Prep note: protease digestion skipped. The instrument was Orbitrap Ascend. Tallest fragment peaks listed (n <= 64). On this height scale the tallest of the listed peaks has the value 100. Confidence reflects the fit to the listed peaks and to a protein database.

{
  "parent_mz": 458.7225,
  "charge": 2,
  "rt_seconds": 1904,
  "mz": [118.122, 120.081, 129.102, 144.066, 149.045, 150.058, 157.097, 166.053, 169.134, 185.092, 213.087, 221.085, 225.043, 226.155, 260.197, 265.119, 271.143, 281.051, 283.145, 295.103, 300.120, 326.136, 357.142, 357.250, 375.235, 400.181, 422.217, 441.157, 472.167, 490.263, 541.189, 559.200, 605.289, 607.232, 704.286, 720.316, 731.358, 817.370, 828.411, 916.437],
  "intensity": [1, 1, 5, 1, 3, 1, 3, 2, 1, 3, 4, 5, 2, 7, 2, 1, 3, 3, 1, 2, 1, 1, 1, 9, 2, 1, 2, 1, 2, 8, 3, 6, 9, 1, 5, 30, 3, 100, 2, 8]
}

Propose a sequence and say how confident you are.
VPDDDRSL
Match probability: 0.99
Alternative assignments: none

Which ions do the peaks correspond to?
{"y3 +RSL": 375.235, "y4 +D": 490.263, "y5 +D": 605.289, "y6 +D": 720.316, "y7 +P": 817.370, "y7-H2O++": 400.181, "a2": 169.134, "p": 916.437, "int(PD)": 213.087}
Likely co-fragmented peptide: SPDGSDPKL (2+, m/z 458.23): b2 185.092, y2 260.197, b3 300.120, b4 357.142, y3 357.250, b6 559.200, y7 731.358, y8 828.411